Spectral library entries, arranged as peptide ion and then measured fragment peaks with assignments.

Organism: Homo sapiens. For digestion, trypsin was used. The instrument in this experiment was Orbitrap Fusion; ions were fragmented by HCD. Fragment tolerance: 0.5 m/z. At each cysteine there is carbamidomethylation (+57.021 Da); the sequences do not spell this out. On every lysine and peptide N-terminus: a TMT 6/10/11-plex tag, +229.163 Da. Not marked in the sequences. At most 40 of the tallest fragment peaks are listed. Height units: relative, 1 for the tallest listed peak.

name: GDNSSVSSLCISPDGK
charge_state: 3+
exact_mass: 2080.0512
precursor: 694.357
MZ: [230.2, 246.2, 270.2, 323.3, 327.7, 336.8, 343.3, 361.2, 376.3, 386.4, 395.4, 429.7, 433.4, 434.4, 464.3, 473.4, 529.6, 548.4, 603.4, 645.5, 646.5, 672.4, 690.4, 691.5, 732.6, 733.5, 761.5, 789.5, 845.6, 858.6, 876.5, 945.6, 946.6, 963.6, 1005.7, 1058.7, 1076.7, 1145.7, 1146.7, 1236.8]
ab: [0.261, 0.105, 0.084, 0.241, 0.141, 0.116, 0.112, 0.096, 0.171, 0.242, 0.110, 0.119, 0.631, 0.086, 0.109, 0.144, 0.120, 0.316, 0.145, 1.000, 0.155, 0.253, 0.425, 0.081, 0.628, 0.134, 0.094, 0.332, 0.175, 0.106, 0.209, 0.420, 0.120, 0.351, 0.161, 0.094, 0.211, 0.205, 0.086, 0.172]
ann: [null, null, null, "y4++", null, null, null, null, "y1", null, "b6++", null, "y2", "y2 13C", null, "b8-H2O++", null, "y3", "b4 or y9++", "y4", "y4 13C", "b5-H2O", "b5", "b5 13C", "y5", "y5 13C", "a6", "b6", "y6", "b7-H2O", "b7", "b8-H2O", "b8-H2O 13C", "b8", "y7", "b9-H2O", "b9", null, null, "b10"]
Assignment confidence: firm, 99%

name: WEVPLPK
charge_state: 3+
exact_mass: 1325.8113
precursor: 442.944
MZ: [120.1, 173.2, 183.2, 201.2, 211.2, 230.2, 237.3, 259.2, 273.2, 315.3, 316.3, 330.3, 343.3, 376.4, 377.4, 388.4, 415.3, 416.3, 424.9, 433.4, 472.6, 473.4, 474.4, 508.4, 517.4, 544.6, 545.4, 546.4, 556.5, 586.5, 616.5, 617.5, 643.6, 644.5, 645.5, 657.5, 683.6, 685.5, 741.5, 854.6]
ab: [0.045, 0.019, 0.102, 0.021, 0.021, 0.207, 0.206, 0.037, 0.018, 0.026, 0.022, 0.021, 0.054, 0.308, 0.051, 0.028, 0.019, 0.089, 0.038, 0.020, 0.037, 1.000, 0.156, 0.019, 0.075, 0.044, 0.807, 0.160, 0.057, 0.029, 0.129, 0.035, 0.028, 0.863, 0.189, 0.026, 0.025, 0.067, 0.032, 0.024]
ann: [null, null, null, null, null, null, "y2++", null, null, null, null, null, null, "y1", "y1 13C", "a1", null, "b1", null, null, null, "y2", "y2 13C", null, "a2", null, "b2", "b2 13C", null, "y3", "a3", null, null, "b3", "b3 13C", null, "y4", null, "b4", "b5"]
Assignment confidence: firm, 99%